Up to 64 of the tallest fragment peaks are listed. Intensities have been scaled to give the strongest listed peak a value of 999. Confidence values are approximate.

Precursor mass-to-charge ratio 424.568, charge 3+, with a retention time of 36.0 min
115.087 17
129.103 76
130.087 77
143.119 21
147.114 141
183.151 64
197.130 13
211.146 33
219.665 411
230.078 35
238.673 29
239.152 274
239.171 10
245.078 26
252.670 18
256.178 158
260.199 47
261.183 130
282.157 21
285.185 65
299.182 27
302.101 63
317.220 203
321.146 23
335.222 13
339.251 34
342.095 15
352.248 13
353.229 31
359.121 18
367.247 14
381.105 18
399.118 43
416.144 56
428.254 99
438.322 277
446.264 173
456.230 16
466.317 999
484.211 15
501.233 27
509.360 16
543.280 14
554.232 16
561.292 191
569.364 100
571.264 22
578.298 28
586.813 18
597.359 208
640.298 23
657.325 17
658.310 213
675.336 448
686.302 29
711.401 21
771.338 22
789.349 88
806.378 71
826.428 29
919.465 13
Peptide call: VRPLMNDEGLK, secure, 99%
Modified residues: none
Source protein: Aldehyde dehydrogenase, dimeric NADP-preferring (ALDH3A1, P30838)
Protein positions: 430-440
Observed mass: 1270.682 Da
Order taken from the database: none
Fragment matches: 466.317 b4; 675.336 y6; 438.322 a4; 239.152 b2-NH3; 658.310 y6-NH3; 597.359 b5; 317.220 y3; 561.292 y5; 446.264 y4; 256.178 b2; 147.114 y1; 569.364 a5; 428.254 y4-H2O; 789.349 y7-NH3; 130.087 y1-NH3; 129.103 y1-H2O; 806.378 y7; 183.151 int PL-CO; 302.101 int DEG; 416.144 int NDEG; 260.199 y2; 230.078 int ND; 211.146 int PL; 353.229 b3; 826.428 b7; 578.298 y10-NH3^2+; 299.182 b5^2+; 245.078 int DE; 711.401 b6; 359.121 int NDE; 586.813 y10^2+; 657.325 y6-H2O; 456.230 int PLMN; 367.247 int RPL; 543.280 y5-H2O; 335.222 b3-H2O; 919.465 y8

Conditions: Species sampled: Homo sapiens. MS/MS fragmentation: HCD.